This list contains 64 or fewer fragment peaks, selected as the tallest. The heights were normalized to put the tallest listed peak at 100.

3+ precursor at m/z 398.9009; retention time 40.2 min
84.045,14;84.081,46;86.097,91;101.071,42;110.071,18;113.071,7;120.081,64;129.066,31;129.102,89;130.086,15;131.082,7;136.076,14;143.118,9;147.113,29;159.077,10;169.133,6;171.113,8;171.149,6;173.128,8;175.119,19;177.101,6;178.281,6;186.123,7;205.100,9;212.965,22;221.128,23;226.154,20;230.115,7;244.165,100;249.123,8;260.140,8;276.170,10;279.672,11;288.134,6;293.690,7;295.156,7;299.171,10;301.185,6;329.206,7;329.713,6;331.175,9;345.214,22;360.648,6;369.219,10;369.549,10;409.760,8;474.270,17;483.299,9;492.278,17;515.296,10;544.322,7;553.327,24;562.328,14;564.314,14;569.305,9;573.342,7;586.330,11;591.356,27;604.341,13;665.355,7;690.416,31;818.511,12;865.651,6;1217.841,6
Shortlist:
* AGTFKVVFTPK (99%)
Elemental formula: C58H91N13O14 | Calculated monoisotopic mass: 1193.6808 Da | Precursor mass error: +0.0 ppm | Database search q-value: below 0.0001 | Residues whose order the peaks leave open: none
Peak identities: 84.081 is imm(K-17), 101.071 is a_2, 120.081 is imm(F), 129.066 is b_2, 129.102 is y_1-18, 130.086 is y_1-17, 131.082 is int(GT-28), 147.113 is y_1, 159.077 is int(GT), 221.128 is int(TF-28), 226.154 is y_2-18, 230.115 is b_3, 244.165 is y_2, 249.123 is int(TF), 276.170 is int(FK), 345.214 is y_3, 409.760 is y_7^2+, 474.270 is y_4-18, 483.299 is y_8^2+, 492.278 is y_4, 553.327 is y_10-18^2+, 562.328 is y_10^2+, 573.342 is y_5-18, 586.330 is b_6-18, 591.356 is y_5, 604.341 is b_6, 690.416 is y_6, 818.511 is y_7

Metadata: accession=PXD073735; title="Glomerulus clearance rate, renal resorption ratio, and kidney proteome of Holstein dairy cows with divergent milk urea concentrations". organism=Bos taurus. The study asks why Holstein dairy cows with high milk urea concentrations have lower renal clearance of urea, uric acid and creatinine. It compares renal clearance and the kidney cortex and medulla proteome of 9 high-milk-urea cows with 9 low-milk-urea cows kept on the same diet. Recorded for this sample: strain: German Holstein; material: kidney cortex and medulla; medium: total mixed ration, 15% crude protein. The protease used was trypsin. The spectra were recorded on Q Exactive HF.